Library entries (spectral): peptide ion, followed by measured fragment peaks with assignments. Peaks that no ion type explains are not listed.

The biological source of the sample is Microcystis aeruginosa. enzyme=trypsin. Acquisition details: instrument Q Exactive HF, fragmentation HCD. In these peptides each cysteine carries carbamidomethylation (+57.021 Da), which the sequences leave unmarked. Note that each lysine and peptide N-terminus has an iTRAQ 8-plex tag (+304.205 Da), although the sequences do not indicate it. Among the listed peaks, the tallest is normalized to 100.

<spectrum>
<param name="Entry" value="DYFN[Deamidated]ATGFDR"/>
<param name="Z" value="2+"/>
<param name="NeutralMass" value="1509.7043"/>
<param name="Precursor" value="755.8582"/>
<mz_array>112.09 136.08 158.09 175.12 263.10 273.12 420.24 494.24 555.30 583.30 666.32 781.35 845.39 916.43 928.41 1091.48</mz_array>
<intensity_array>9 17 15 100 5 12 72 7 7 11 56 9 19 5 7 27</intensity_array>
<assignment>"imm(R-NH3)" "imm(Y)" "y1-NH3" "y1" "internal FN[Deamidated]" "y2-NH3" "b1" "y4" "a2" "b2" "y6" "y7" "b4" "b5" "y8" "y9"</assignment>
</spectrum>
ID confidence: 0.99